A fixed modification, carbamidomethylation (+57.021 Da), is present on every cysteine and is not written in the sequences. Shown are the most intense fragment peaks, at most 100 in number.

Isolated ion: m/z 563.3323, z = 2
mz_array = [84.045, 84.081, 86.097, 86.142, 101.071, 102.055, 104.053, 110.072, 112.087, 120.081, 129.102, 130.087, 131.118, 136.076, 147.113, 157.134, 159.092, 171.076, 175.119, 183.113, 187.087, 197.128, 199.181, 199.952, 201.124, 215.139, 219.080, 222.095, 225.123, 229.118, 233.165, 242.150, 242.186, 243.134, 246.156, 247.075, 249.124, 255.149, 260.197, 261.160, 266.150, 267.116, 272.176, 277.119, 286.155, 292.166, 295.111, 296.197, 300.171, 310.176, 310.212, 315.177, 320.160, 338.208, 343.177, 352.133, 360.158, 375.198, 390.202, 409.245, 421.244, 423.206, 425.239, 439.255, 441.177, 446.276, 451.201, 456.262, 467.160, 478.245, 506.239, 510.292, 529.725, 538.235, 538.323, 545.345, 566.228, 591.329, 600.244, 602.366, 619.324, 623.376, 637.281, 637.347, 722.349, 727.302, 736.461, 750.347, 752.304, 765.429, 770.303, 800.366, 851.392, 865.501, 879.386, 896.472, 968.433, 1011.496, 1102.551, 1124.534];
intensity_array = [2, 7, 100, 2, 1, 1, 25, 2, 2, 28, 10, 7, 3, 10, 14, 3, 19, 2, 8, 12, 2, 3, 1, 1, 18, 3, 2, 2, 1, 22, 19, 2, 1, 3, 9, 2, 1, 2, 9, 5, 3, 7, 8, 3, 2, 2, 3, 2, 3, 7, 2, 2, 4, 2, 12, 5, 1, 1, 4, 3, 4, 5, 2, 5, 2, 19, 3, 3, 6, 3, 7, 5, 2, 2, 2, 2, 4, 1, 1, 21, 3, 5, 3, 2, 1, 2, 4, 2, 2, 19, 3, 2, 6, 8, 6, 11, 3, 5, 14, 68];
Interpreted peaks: 84.045 = imm E-H2O, 84.081 = imm K-NH3, 86.097 = imm L/I, 102.055 = imm E, 120.081 = imm F, 129.102 = y1-H2O, 130.087 = y1-NH3, 136.076 = imm Y, 147.113 = y1, 233.165 = a2, 261.160 = b2, 292.166 = y2-H2O, 310.176 = y2, 390.202 = b3, 409.245 = y3, 510.292 = y4, 623.376 = y5, 736.461 = y6, 865.501 = y7
Assignment: LFEIITVYK [99%]
Modifications: none | Formula: C56H88N10O14 | Theoretical neutral mass: 1124.6481 Da | Error: +1.7 ppm | Intensity explained: 34% | Protein match: Uncharacterized protein (FUT82_11700, A0A0B7GUJ0) | Measured neutral mass: 1124.650 Da
Another precursor seems to contribute: LDMYGVWIK (2+, m/z 562.79): 229.118 = b2, 260.197 = y2, 360.158 = b3, 446.276 = y3, 545.345 = y4, 602.366 = y5, 765.429 = y6, 896.472 = y7, 1011.496 = y8

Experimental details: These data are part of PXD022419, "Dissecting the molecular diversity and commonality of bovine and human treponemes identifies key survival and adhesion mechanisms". Conditions of this sample: organism: Treponema phagedenis; material: cell pellet. Peptides were generated by digestion with trypsin. Which instrument? Q Exactive.